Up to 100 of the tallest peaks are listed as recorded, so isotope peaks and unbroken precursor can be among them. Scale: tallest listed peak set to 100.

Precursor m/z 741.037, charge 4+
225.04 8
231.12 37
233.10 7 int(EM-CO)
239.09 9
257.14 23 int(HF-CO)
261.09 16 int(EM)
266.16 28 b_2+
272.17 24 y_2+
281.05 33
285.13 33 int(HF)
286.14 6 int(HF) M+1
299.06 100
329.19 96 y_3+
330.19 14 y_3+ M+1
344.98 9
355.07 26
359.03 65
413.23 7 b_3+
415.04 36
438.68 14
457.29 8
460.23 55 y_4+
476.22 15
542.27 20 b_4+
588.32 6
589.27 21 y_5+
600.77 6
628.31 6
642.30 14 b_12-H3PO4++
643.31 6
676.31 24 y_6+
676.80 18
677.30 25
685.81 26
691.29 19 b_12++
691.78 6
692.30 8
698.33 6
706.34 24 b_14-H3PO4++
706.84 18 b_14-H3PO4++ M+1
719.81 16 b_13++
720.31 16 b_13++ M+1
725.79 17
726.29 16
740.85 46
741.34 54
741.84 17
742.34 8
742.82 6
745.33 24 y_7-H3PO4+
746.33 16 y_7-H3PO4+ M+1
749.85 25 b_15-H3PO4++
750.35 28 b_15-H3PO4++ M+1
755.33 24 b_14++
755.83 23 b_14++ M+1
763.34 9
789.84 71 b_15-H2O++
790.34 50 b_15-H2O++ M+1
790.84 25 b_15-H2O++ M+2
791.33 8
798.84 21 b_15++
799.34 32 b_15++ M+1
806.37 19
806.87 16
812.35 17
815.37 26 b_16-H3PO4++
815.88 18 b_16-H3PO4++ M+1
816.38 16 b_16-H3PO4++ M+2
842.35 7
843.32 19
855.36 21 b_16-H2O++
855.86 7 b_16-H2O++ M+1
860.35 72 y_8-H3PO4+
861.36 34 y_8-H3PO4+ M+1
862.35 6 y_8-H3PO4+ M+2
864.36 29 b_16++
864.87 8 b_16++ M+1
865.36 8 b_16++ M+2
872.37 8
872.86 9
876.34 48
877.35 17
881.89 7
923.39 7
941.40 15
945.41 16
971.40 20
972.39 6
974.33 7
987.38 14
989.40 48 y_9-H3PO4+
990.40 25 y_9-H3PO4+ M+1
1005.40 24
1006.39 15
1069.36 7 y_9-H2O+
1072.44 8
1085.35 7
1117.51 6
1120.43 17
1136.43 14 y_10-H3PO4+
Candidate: KHFESTGRAS(ph)AEGASMM(ox)EDS(ph)SEMGPR (0.90)
Monoisotopic mass: 2960.1177 Da
Intensity explained: 54%
Cleavages seen: 13 of 25
Order taken from the database: K1-H2, S5-E12, M17-S20, P25-R26

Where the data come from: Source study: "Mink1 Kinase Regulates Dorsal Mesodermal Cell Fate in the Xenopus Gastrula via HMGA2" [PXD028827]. The sample originates from Xenopus tropicalis. The sample: material: whole embryo lysate, soluble fraction; genotype: mink1 crispant; treatment: Cas9 with mink1 sgRNA injection; time: stage 11.5. Acquisition instrument: LTQ Orbitrap Elite.